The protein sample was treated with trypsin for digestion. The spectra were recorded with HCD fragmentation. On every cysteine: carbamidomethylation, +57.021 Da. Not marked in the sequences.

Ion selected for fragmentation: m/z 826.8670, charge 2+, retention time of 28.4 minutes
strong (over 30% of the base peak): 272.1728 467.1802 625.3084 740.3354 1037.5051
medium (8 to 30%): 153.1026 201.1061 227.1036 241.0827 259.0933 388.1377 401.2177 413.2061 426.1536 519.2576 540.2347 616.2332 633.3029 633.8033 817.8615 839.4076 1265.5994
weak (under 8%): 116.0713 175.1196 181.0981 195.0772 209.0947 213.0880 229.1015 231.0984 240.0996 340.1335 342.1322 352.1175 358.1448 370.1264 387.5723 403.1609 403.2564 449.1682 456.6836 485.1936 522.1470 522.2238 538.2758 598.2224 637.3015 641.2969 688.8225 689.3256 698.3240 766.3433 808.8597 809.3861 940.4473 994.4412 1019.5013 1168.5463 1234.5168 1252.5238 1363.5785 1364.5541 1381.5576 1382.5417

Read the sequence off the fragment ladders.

Neutral mass 1651.719 Da (precursor m/z 826.8670, 2+).

The y ions, taken from the C-terminus, build up from water plus a proton (19.018):
y1 175.1196: +156.1018 = R
y2 272.1728: +97.0532 = P
y3 401.2177: +129.0449 = E
y4 538.2758: +137.0581 = H
y5 625.3084: +87.0326 = S
y6 740.3354: +115.0270 = D
y7 839.4076: +99.0722 = V
y8 940.4473: +101.0397 = T
y9 1037.5051: +97.0578 = P
y10 1168.5463: +131.0412 = M
y11 1265.5994: +97.0531 = P
Interval from the last y ion to the full peptide (MH+): 387.13 = an unresolved gap

b series, read from the N-terminus, starting from a proton (1.007):
b2 259.0933: +258.0860 = a gap consistent with E + E
b3 388.1377: +129.0444 = E
b4 485.1936: +97.0559 = P
b5 616.2332: +131.0396 = M
b? 1252.5238: +636.2906 = an unresolved gap
b? 1381.5576: +129.0338 = E
Beyond the last b ion, up to the whole peptide (MH+, less water): 253.16 = a gap (could be P + R, in either order)

These singly charged ions give only part of the sequence: [258.0860 Da]EPMPTVDSHEPR.

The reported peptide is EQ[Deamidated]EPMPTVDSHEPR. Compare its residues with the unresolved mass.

The gap of 258.0860 is EQ[Deamidated], calculated 258.085.
Total: 1651.715 Da calculated, 1651.719 Da from the precursor.

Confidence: secure
Interpreted peaks: 1037.51 y9+ | 272.17 y2+ | 467.18 b4-H2O+ | 625.31 y5+ | 740.34 y6+ | 227.10 int(EP) | 1265.60 y11+ | 817.86 p-H2O++ | 241.08 b2-H2O+ | 633.80 y11++ M+1 | 633.30 y11++ | 519.26 y9++ | 388.14 b3+ | 413.21 int(PTVD) | 839.41 y7+ | 616.23 b5+ | 259.09 b2+ | 401.22 y3+ | 201.11 int(PM-CO) | 370.13 b3-H2O+ | 229.10 int(PM) | 689.33 y12-H2O++ M+1 | 1168.55 y10+ | 1381.56 b12+ | 598.22 b5-H2O+ | 688.82 y12-H2O++ | 175.12 y1+ | 340.13 int(EPM-H2O) | 940.45 y8+ | 1019.50 y9-H2O+ | 358.14 int(EPM) | 538.28 y4+ | 1234.52 b11-H2O+ | 231.10 a2+ | 641.30 int(PMPTVD) | 1252.52 b11+ | 209.09 int(EP-H2O) | 637.30 int(PTVDSH) | 485.19 b4+